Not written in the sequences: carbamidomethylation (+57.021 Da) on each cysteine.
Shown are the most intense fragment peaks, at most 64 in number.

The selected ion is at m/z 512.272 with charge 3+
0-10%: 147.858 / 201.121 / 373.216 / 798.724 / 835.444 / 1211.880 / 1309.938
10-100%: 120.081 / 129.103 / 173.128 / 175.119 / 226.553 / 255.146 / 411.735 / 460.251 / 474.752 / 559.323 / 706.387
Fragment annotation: 460.251 = y4; 120.081 = immonium F; 559.323 = y5; 706.387 = y6; 175.119 = y1; 255.146 = y2-NH3; 835.444 = y7; 373.216 = y3
Peptide call: [Gln->pyro-Glu]-QGKKFQEFVSTPR
Posterior probability: 0.99
Mods: cyclisation to pyroglutamate on the N-terminus; Matched intensity: 50%; Cleavages seen: 6 of 12; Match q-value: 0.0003; Protein: ABC-type dipeptide transport system, periplasmic component (Ferpe_0761, H9UBI5); Location: 525-537; Taxon: Fervidobacterium pennivorans; Precursor neutral mass: 1533.794 Da; Stretches of unproven order: Q1-Q6, T11-P12

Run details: Derived from Fervidobacterium pennivorans DSM 9078. Recorded for this sample: strain: DSM 9078; genome: CP003260. The digest was prepared with trypsin. The instrument used was Orbitrap Exploris 480.